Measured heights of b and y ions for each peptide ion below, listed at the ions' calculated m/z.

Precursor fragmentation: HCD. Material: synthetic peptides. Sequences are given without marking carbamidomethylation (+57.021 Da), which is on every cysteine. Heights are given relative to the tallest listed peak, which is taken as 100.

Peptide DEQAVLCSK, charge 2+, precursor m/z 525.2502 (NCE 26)
BEGIN PEAKS
147.113;19 = y1
234.145;15 = y2
245.077;55 = b2
373.135;36 = b3
394.175;21 = y3
403.215;26 = y7++
444.173;39 = b4
507.260;90 = y4
543.241;13 = b5
606.328;68 = y5
656.325;3 = b6
677.365;100 = y6
805.424;53 = y7
END PEAKS

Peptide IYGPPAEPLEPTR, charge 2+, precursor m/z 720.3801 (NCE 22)
BEGIN PEAKS
277.155;8 = b2
334.176;5 = b3
373.219;17 = y3
431.229;2 = b4
502.262;2 = y4
505.269;2 = y9++
553.796;78 = y10++
582.306;100 = y11++
599.319;4 = b6
663.838;17 = y12++
712.399;44 = y6
728.361;12 = b7
841.441;8 = y7
912.479;3 = y8
938.498;1 = b9
1009.531;22 = y9
1067.541;10 = b10
1106.584;5 = y10
1163.605;24 = y11
1164.594;5 = b11
END PEAKS

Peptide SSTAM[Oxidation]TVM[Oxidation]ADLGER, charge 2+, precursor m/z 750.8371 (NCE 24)
BEGIN PEAKS
175.071;4 = b2
175.119;13 = y1
276.119;10 = b3
304.162;4 = y2
347.156;22 = b4
361.183;35 = y3
474.267;30 = y4
494.192;18 = b5
504.245;1 = y9++
577.763;30 = y10++
589.294;25 = y5
595.239;10 = b6
613.281;30 = y11++
660.331;39 = y6
663.805;38 = y12++
694.308;13 = b7
707.321;5 = y13++
807.367;100 = y7
841.343;6 = b8
906.435;51 = y8
912.380;4 = b9
1007.483;82 = y9
1027.407;8 = b10
1140.491;5 = b11
1154.518;51 = y10
1225.555;14 = y11
1326.555;4 = b13
END PEAKS

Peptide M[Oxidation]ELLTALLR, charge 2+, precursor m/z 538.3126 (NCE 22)
BEGIN PEAKS
175.119;12 = y1
277.085;88 = b2
288.203;15 = y2
390.169;100 = b3
400.274;2 = y7++
401.287;14 = y3
472.324;29 = y4
503.253;32 = b4
573.372;89 = y5
604.301;7 = b5
675.338;3 = b6
686.456;79 = y6
788.422;4 = b7
799.540;52 = y7
901.506;2 = b8
928.583;6 = y8
END PEAKS

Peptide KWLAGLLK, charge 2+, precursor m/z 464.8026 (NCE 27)
BEGIN PEAKS
147.113;21 = y1
260.197;11 = y2
315.182;5 = b2
373.281;2 = y3
400.755;2 = y7++
430.302;8 = y4
499.303;1 = b4
501.340;21 = y5
556.324;2 = b5
614.424;64 = y6
669.408;16 = b6
782.492;15 = b7
800.503;100 = y7
END PEAKS

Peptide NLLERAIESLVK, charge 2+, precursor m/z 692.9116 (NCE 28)
BEGIN PEAKS
147.113;73 = y1
228.134;12 = b2
246.181;65 = y2
341.218;8 = b3
359.265;9 = y3
446.297;37 = y4
458.285;2 = y8++
470.261;15 = b4
513.783;29 = b9++
570.325;14 = b10++
575.340;11 = y5
579.348;8 = y10++
619.859;9 = b11++
635.890;6 = y11++
697.399;3 = b6
810.483;14 = b7
915.562;8 = y8
939.526;41 = b8
1026.558;41 = b9
1044.605;7 = y9
1139.642;100 = b10
1157.689;10 = y10
1238.710;87 = b11
END PEAKS

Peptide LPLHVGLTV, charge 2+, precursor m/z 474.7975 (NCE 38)
BEGIN PEAKS
110.071;80 = immonium H
118.086;91 = y1
211.144;23 = b2
219.134;99 = y2
309.192;11 = b6++
324.228;3 = b3
418.255;3 = y8++
461.287;42 = b4
560.355;21 = b5
617.377;100 = b6
625.367;15 = y6
730.461;23 = b7
738.451;4 = y7
831.509;4 = b8
835.504;12 = y8
END PEAKS

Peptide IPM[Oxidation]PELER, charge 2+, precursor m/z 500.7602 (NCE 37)
BEGIN PEAKS
175.119;12 = y1
211.144;2 = b2
304.162;1 = y2
322.174;9 = y5++
395.692;3 = y6++
417.246;8 = y3
444.218;15 = y7++
546.288;4 = y4
643.341;100 = y5
790.376;7 = y6
887.429;2 = y7
END PEAKS

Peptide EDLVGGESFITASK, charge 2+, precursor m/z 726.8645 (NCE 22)
BEGIN PEAKS
234.145;4 = y2
245.077;11 = b2
305.182;3 = y3
358.161;34 = b3
406.230;10 = y4
457.229;16 = b4
514.251;3 = b5
519.314;3 = y5
548.288;6 = y11++
604.830;7 = y12++
666.382;3 = y6
700.315;2 = b7
753.414;10 = y7
882.457;5 = y8
939.478;19 = y9
996.500;100 = y10
1047.499;3 = b10
1095.568;24 = y11
1208.652;3 = y12
END PEAKS

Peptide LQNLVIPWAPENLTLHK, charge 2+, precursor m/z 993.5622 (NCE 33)
BEGIN PEAKS
147.113;1 = y1
242.150;27 = b2
284.172;6 = y2
356.193;50 = b3
397.256;2 = y3
469.277;32 = b4
498.303;4 = y4
568.345;28 = b5
611.388;2 = y5
681.429;6 = b6
725.430;7 = y6
951.526;44 = y8
1022.563;19 = y9
1208.642;5 = y10
1305.695;100 = y11
1418.779;17 = y12
1517.848;4 = y13
END PEAKS

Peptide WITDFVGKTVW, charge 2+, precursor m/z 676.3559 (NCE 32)
BEGIN PEAKS
205.097;68 = y1
300.171;73 = b2
304.166;18 = y2
401.218;22 = b3
405.213;4 = y3
516.245;8 = b4
524.777;4 = b9++
533.308;27 = y4
574.311;5 = b10++
590.330;75 = y5
663.314;13 = b5
689.398;31 = y6
762.382;12 = b6
819.404;5 = b7
836.466;29 = y7
951.493;20 = y8
1048.546;25 = b9
1052.541;100 = y9
1147.615;10 = b10
1165.625;11 = y10
END PEAKS